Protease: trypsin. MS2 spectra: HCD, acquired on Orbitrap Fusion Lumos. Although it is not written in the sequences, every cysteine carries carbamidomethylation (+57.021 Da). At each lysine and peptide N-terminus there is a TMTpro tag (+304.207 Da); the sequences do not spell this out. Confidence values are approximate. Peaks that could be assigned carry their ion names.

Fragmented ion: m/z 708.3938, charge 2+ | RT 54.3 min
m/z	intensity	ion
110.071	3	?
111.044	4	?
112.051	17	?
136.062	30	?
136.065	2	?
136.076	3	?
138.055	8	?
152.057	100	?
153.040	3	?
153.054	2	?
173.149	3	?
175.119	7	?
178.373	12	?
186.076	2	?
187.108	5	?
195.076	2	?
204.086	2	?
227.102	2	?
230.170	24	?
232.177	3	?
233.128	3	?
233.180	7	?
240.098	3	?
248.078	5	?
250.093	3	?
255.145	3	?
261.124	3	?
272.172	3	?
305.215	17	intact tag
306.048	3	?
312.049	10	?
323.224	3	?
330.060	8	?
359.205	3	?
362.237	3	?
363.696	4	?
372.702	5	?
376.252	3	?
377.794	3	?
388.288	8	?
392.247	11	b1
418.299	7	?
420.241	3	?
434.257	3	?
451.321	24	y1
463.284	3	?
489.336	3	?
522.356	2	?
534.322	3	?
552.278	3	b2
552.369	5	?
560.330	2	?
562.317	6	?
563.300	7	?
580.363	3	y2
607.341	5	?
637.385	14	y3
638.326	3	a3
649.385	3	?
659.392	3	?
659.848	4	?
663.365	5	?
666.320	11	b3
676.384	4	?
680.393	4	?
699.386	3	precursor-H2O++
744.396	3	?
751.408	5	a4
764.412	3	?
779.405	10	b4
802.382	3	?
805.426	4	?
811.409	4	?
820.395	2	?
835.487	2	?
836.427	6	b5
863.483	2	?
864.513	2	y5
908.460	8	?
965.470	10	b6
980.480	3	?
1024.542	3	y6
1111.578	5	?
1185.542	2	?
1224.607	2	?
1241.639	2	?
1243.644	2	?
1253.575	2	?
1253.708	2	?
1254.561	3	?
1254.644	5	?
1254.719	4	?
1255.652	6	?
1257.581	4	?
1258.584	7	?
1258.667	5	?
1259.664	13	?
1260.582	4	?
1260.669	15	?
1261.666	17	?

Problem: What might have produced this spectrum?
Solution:
1. SCNLGEK	firm